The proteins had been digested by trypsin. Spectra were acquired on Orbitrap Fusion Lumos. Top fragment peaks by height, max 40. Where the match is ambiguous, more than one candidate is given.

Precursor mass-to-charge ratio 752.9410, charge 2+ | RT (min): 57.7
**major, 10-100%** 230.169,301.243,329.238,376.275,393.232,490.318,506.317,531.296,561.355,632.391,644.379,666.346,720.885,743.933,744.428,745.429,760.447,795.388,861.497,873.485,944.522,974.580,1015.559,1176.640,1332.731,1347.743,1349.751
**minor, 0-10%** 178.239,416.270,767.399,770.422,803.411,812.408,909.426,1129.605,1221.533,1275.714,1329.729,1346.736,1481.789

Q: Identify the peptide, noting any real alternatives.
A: [+229.1629]-VSDLTQAANK[+229.1629]
Confidence in the match: near certain, 99%
Competing matches: -

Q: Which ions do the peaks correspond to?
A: tag ion 230.17; b3 531.30; y7 974.58; y1 376.28; y9 1176.64; b1 329.24; b7 944.52; a1 301.24; b4 644.38; b6 873.49; y2 490.32; y4 632.39; y6 861.50; b5 745.43; y3 561.36; b8 1015.56; p-17(2+) 744.43; p-18(2+) 743.93; y5 760.45; b9 1129.61; b2 416.27

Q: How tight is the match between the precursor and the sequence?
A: By calculation the m/z is 752.9404, which means an error of +0.8 ppm.

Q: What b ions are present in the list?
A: b1, b2, b3, b4, b5, b6, b7, b8 and b9.

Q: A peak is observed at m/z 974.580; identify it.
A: m/z 974.580 is labelled y7, which refers to the last 7 residues (LTQAANK), charge 1+.